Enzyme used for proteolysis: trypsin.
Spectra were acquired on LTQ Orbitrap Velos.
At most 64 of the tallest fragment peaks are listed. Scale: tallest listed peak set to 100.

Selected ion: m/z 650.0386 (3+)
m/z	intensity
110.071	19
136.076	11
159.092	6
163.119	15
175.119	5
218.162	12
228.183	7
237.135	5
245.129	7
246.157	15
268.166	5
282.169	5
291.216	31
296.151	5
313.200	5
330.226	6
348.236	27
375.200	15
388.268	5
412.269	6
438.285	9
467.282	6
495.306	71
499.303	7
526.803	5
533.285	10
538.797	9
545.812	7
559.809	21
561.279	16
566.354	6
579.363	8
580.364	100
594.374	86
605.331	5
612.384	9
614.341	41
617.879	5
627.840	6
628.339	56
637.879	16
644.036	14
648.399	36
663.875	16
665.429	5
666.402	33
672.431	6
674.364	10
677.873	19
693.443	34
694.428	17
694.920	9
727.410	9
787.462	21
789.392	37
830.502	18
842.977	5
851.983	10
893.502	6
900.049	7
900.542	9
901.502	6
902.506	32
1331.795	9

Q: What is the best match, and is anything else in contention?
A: (itraq4)-TEWLDGK(itraq4)HVVFGK(itraq4) [near certain, 99%]

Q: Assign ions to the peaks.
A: {"y(1) +K(itraq4)": 291.216, "y(2) +G": 348.236, "y(3) +F": 495.306, "y(4) +V": 594.374, "y(5) +V": 693.443, "y(6) +H": 830.502, "y(8)^2 +GK(itraq4)": 580.364, "y(9)^2 +D": 637.879, "y(11)^2 +WL": 787.462, "y(12)^2 +E": 851.983, "b(1) +(itraq4)-T": 246.157, "b(2) +E": 375.200, "b(3) +W": 561.279, "b(4) +L": 674.364, "b(5) +D": 789.392, "b(7)^2 +GK(itraq4)": 559.809, "b(8)^2 +H": 628.339, "b(9)^2 +V": 677.873, "b(10)^2 +V": 727.410, "y(2)-H2O": 330.226, "y(12)-H2O^2": 842.977, "a(1)": 218.162, "a(3)": 533.285, "prec-H2O^3": 644.036, "HV internal": 237.135, "GK(itraq4)H internal": 467.282, "GK(itraq4)HV internal": 566.354, "imm(H)": 110.071, "imm(W)": 159.092}

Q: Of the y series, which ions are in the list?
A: y1, y2, y3, y4, y5, y6, y8, y9, y11 and y12.

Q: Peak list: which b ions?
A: b1, b2, b3, b4, b5, b7, b8, b9 and b10.